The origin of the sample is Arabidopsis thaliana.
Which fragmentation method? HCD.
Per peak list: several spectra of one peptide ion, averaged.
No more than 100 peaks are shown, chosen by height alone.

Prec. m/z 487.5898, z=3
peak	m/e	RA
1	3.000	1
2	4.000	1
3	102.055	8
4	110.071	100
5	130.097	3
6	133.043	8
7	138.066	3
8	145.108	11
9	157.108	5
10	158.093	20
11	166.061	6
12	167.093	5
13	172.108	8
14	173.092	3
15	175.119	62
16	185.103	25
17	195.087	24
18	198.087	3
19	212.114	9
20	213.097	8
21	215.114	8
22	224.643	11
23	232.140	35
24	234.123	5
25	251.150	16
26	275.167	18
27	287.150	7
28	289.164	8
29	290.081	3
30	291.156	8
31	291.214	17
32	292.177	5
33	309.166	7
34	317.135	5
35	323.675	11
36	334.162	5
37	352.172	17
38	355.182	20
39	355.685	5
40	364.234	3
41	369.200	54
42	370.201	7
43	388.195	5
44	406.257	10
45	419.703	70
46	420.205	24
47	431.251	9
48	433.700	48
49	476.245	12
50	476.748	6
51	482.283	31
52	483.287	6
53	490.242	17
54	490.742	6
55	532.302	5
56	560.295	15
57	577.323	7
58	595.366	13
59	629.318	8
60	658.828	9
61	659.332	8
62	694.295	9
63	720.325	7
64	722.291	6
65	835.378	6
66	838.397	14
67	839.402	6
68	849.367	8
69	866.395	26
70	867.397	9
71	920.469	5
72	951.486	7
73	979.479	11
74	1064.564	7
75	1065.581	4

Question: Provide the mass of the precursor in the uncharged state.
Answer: Multiplying (m/z − 1.00728) by 3 gives a neutral mass of 1459.748 Da.

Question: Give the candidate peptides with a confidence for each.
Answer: [iTRAQ4plex]-FREC[Carbamidomethyl]ELIHGR
Est. probability: 99%

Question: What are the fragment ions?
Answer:
m/z 102.055: imm. E
m/z 110.071: imm. H
m/z 133.043: imm. C(cam)
m/z 145.108: cleaved tag
m/z 157.108: y1-H2O
m/z 158.093: y1-NH3
m/z 167.093: internal HG-CO
m/z 175.119: y1
m/z 185.103: y3++
m/z 195.087: internal HG
m/z 215.114: y2-NH3
m/z 224.643: b2++
m/z 232.140: y2
m/z 251.150: internal IH
m/z 289.164: b3++
m/z 290.081: internal EC[Carbamidomethyl]
m/z 292.177: b1
m/z 352.172: y3-NH3
m/z 364.234: internal LIH
m/z 369.200: y3
m/z 370.201: y3 M+1
m/z 431.251: b2-NH3
m/z 433.700: b5++
m/z 482.283: y4
m/z 483.287: y4 M+1
m/z 490.242: b6++
m/z 490.742: b6++ M+1
m/z 560.295: b3-NH3
m/z 577.323: b3
m/z 595.366: y5
m/z 720.325: b4-NH3
m/z 838.397: a5
m/z 839.402: a5 M+1
m/z 849.367: b5-NH3
m/z 866.395: b5
m/z 867.397: b5 M+1
m/z 951.486: a6
m/z 979.479: b6

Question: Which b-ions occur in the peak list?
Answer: b1, b2, b3, b5 and b6.